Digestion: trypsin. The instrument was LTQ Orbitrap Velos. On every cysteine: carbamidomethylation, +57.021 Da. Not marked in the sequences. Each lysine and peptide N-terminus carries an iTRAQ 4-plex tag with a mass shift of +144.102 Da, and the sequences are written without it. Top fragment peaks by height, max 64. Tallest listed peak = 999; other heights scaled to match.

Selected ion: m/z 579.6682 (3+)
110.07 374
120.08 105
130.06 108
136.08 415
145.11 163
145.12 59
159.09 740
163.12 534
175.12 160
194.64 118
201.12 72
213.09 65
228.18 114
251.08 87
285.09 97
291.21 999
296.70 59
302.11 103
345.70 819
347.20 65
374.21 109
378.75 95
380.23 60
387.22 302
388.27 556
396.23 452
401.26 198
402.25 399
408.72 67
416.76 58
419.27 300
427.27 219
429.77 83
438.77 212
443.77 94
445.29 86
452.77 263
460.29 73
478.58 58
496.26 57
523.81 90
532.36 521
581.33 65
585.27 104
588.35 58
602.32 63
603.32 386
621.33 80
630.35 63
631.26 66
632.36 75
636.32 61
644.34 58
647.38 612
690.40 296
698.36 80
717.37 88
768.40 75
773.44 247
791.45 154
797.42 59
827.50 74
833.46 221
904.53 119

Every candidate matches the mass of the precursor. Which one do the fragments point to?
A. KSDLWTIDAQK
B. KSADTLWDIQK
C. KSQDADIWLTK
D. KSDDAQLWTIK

KSADTLWDIQK, option B.

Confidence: 0.99
Fragment assignments: whole tag (145.11); W immonium (159.09); y1 (291.21); int(WD) (302.11); b4²⁺ (345.70); b5-H2O²⁺ (387.22); b5²⁺ (396.23); y2-H2O (401.26); y2-NH3 (402.25); y5-NH3²⁺ (408.72); y2 (419.27); b6-H2O²⁺ (443.77); b6²⁺ (452.77); y3 (532.36); b8²⁺ (603.32); y4-NH3 (630.35); y4 (647.38); b4 (690.40); b5-H2O (773.44); b5 (791.45); y5 (833.46); b6 (904.53)